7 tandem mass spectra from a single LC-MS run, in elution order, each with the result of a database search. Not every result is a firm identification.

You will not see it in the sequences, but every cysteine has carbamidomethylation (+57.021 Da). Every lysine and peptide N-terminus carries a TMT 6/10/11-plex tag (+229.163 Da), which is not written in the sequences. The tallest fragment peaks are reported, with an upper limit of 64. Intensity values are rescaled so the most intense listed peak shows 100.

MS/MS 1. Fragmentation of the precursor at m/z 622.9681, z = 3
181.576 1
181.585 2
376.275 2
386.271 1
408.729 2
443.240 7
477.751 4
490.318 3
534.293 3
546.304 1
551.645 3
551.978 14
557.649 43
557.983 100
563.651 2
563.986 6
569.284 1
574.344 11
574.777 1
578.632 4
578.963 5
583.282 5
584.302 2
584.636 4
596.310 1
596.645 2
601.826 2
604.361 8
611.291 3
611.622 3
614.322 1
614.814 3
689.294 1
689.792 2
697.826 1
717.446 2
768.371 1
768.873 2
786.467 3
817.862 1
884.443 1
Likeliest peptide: RTSQNS[Phospho]S[Phospho]INNK, probability 98%
Backbone bonds with an ion: 7 of 10
Fragment matches: 604.361 -> y(3); 443.240 -> b(6)-H3PO4^2+; 583.282 -> b(8)-H3PO4^2+; 490.318 -> y(2); 786.467 -> y(5)-H3PO4; 717.446 -> y(4); 408.729 -> b(5)^2+; 376.275 -> y(1); 689.792 -> b(9)^2+ 13C; 884.443 -> y(5); 689.294 -> b(9)^2+; 386.271 -> b(1)

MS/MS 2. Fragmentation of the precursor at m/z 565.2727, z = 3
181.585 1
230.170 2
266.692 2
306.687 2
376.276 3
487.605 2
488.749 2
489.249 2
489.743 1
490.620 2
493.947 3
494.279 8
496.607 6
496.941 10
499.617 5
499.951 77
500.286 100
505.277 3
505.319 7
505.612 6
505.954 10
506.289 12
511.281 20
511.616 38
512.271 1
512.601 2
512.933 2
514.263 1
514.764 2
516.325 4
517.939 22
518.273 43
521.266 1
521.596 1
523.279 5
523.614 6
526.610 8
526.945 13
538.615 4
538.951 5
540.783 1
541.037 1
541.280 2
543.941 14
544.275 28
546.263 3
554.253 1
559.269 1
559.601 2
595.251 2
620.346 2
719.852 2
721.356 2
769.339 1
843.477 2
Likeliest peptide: CM[Oxidation]RITS[Phospho]DEK, probability 80%; CM[Oxidation]RIT[Phospho]SDEK, probability 5%
The site of the modification is ambiguous.
Fragment matches (best match): 543.941 -> parent-CH4SO^3+; 505.319 -> y(2); 376.276 -> y(1); 546.263 -> b(7)-H3PO4^2+; 595.251 -> b(7)^2+; 489.249 -> b(6)-H3PO4^2+ 13C; 230.170 -> whole tag; 620.346 -> y(3); 488.749 -> b(6)-H3PO4^2+; 559.601 -> parent-NH3^3+; 559.269 -> parent-H2O^3+; 769.339 -> y(4)-H2O

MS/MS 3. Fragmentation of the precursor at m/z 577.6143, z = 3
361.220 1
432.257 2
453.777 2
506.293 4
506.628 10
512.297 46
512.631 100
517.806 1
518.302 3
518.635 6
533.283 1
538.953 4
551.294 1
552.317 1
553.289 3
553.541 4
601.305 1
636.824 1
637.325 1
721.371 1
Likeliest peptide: SYKS[Phospho]QS[Phospho]ASVR, probability 50%; S[Phospho]YKSQS[Phospho]ASVR, probability 40%
The site of the modification is ambiguous.
Fragment matches (best match): 453.777 -> b(4)-H3PO4^2+; 432.257 -> y(4); 637.325 -> b(7)-H3PO4^2+ 13C; 601.305 -> b(6)-H3PO4^2+; 636.824 -> b(7)-H3PO4^2+; 361.220 -> y(3); 517.806 -> b(5)-H3PO4^2+

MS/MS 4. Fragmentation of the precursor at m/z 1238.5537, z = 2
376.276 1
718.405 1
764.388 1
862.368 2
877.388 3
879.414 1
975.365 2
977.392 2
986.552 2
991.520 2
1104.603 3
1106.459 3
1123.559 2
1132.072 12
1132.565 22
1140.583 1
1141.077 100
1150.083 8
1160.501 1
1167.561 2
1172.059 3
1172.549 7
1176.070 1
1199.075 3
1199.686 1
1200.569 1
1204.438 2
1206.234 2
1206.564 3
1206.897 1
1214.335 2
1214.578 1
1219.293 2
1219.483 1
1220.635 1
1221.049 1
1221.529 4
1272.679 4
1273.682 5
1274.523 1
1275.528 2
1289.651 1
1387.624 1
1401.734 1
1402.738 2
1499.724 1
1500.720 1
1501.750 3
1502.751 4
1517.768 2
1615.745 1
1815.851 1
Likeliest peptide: VHNS[Phospho]DDLS[Phospho]DICINNNK, probability 90%
Backbone bonds with an ion: 6 of 15
Fragment matches: 1104.603 -> y(7); 977.392 -> b(6); 991.520 -> y(6); 862.368 -> b(5); 1275.528 -> b(9)-H3PO4 13C; 1274.523 -> b(9)-H3PO4; 1401.734 -> y(10)-H3PO4; 718.405 -> y(4); 1500.720 -> y(10) 13C; 764.388 -> b(5)-H3PO4; 879.414 -> b(6)-H3PO4; 1499.724 -> y(10); 376.276 -> y(1)

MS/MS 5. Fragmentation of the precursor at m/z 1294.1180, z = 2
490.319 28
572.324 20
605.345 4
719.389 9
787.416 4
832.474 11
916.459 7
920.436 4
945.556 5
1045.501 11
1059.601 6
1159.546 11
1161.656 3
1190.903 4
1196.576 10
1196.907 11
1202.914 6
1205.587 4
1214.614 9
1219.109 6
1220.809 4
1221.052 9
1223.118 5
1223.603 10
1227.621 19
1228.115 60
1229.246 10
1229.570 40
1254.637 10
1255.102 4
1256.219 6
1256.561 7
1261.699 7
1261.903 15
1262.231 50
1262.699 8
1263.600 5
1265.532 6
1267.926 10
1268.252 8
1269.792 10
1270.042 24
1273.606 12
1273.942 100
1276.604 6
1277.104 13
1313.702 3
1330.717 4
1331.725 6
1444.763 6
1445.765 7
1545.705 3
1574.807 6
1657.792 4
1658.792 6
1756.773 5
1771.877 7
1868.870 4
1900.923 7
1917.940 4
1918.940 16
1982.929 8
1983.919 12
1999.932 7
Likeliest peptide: LNDTNEENS[Phospho]TTNILNDNK, probability 95%
Backbone bonds with an ion: 12 of 17
Fragment matches: 490.319 -> y(2); 572.324 -> b(3); 832.474 -> y(5); 1159.546 -> b(8); 1045.501 -> b(7); 719.389 -> y(4); 1262.699 -> y(9) 13C; 1445.765 -> y(11)-H3PO4 13C; 1261.699 -> y(9); 916.459 -> b(6); 1999.932 -> b(16)-H3PO4; 1658.792 -> b(13)-H3PO4 13C; 1059.601 -> y(7); 1331.725 -> y(10)-H3PO4 13C; 1444.763 -> y(11)-H3PO4; 945.556 -> y(6); 787.416 -> b(5); 1330.717 -> y(10)-H3PO4; 1657.792 -> b(13)-H3PO4; 1917.940 -> y(15)-H3PO4; 605.345 -> y(3)

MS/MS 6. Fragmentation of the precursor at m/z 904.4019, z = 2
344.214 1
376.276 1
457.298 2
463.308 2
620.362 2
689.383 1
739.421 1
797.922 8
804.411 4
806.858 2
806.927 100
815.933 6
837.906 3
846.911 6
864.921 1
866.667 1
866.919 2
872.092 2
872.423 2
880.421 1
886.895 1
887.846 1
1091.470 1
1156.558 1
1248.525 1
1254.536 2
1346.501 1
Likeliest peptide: NIYS[Phospho]DS[Phospho]FESK, probability 90%
Backbone bonds with an ion: 6 of 9
Fragment matches: 804.411 -> b(5)-H3PO4; 620.362 -> b(3); 463.308 -> y(2); 457.298 -> b(2); 739.421 -> y(4); 689.383 -> b(4)-H3PO4; 376.276 -> y(1); 344.214 -> b(1)

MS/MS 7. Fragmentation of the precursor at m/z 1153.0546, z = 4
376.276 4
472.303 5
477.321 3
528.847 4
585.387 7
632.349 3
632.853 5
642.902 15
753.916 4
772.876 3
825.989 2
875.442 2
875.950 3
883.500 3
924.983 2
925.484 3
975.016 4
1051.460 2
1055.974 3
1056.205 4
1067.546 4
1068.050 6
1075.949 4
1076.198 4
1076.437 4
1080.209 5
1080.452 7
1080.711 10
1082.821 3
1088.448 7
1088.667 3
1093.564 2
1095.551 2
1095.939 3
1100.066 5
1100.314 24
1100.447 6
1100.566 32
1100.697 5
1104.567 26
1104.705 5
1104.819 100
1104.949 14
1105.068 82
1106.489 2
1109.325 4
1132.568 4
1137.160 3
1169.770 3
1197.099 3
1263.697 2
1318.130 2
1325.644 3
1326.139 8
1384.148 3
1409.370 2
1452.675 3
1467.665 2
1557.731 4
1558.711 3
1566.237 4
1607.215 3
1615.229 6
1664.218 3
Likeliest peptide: KIENLLNNLS[Phospho]S[Phospho]DEEEEGEVVEDEIPYERVNEK, probability 90%
Backbone bonds with an ion: 9 of 31
Fragment matches: 1326.139 -> y(20)^2+ 13C; 585.387 -> b(6)^2+; 1068.050 -> y(16)^2+ 13C; 472.303 -> b(4)^2+; 528.847 -> b(5)^2+; 376.276 -> y(1); 1067.546 -> y(16)^2+; 1169.770 -> b(6); 925.484 -> y(13)^2+ 13C; 1325.644 -> y(20)^2+; 632.349 -> y(8)^2+; 875.950 -> y(12)^2+ 13C; 875.442 -> y(12)^2+; 1263.697 -> y(8); 924.983 -> y(13)^2+

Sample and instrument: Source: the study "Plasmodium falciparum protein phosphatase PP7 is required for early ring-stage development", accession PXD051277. Taxon: Plasmodium falciparum 3D7. The study examines the role of the calcium-dependent phosphatase PP7 in asexual blood-stage Plasmodium falciparum using a rapamycin-inducible DiCre gene disruption line. Schizonts from vehicle (DMSO) and rapamycin-treated PP7-HA:loxP parasites (five replicates each) were pooled into one TMT10plex set for phosphoproteomics, so each run mixes both conditions. Sample conditions: strain: 3D7 DiCre PP7-HA:loxP; material: schizonts (saponin-lysed parasite pellet); medium: RPMI 1640 with Albumax II in human erythrocytes; extract: SMOAC phosphopeptide enrichment, basic reversed-phase fractionation; tmt channels: vehicle (DMSO) vs rapamycin-induced PP7 disruption, 5 each; fraction: fraction 4. Protein cleavage by trypsin. Data were collected with CID fragmentation on Orbitrap Eclipse.